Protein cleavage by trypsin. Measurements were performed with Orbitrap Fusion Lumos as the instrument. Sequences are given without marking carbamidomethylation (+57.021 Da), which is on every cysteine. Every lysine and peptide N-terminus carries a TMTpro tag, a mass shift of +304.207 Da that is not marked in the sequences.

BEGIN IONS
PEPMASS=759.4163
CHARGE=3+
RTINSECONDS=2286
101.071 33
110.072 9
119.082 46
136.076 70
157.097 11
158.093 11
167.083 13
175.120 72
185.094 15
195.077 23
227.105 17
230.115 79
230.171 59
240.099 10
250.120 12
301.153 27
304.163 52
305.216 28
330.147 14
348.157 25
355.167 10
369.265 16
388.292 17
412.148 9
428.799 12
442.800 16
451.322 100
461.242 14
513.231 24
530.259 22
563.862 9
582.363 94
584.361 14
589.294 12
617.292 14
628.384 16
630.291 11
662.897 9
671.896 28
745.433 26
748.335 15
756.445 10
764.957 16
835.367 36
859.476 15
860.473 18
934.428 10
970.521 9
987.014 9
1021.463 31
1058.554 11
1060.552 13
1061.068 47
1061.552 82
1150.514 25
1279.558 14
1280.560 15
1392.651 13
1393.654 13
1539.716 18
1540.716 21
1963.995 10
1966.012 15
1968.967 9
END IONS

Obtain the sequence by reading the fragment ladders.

Precursor record: m/z 759.4163 | charge 3+ | neutral mass 2275.227 Da.

Series: y; read from: C-terminus; start: water plus a proton (19.018):
y1 175.120: +156.102 = R
y2 304.163: +129.043 = E
y4 530.259: +226.096 = a gap that may be E + P (this step gives no order)
y5 617.292: +87.033 = S
y6 748.335: +131.043 = M
y7 835.367: +87.032 = S
y8 934.428: +99.061 = V
y9 1021.463: +87.035 = S
y10 1150.514: +129.051 = E
y11 1279.558: +129.044 = E
y12 1392.651: +113.093 = L/I
y13 1539.716: +147.065 = F
Gap between the last y ion and the whole peptide (MH+): 736.52 = K(+304.21) with the terminal +304.21

Combined: KFLEESVSMS<gap 226.096>ER. These steps give only the mass of each gap. Mass does not tell L from I, so L stands for either.

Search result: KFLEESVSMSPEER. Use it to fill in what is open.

- PE: calculated 226.095, observed 226.096
The peptide's calculated mass is 2275.202 Da.

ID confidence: 90%
Annotated peaks:
y1-NH3 158.09
y1 175.12
y2 304.16
whole tag 305.22
b1^2 369.27
b2^2 442.80
y4-NH3 513.23
y4 530.26
b4^2 563.86
y5 617.29
b5^2 628.38
b6-H2O^2 662.90
b6^2 671.90
y6 748.34
b8-NH3^2 756.45
b8^2 764.96
y7 835.37
y8 934.43
y9 1021.46
y10 1150.51
y11 1279.56
y11 isotope 1280.56
y12 1392.65
y12 isotope 1393.65
y13 1539.72
y13 isotope 1540.72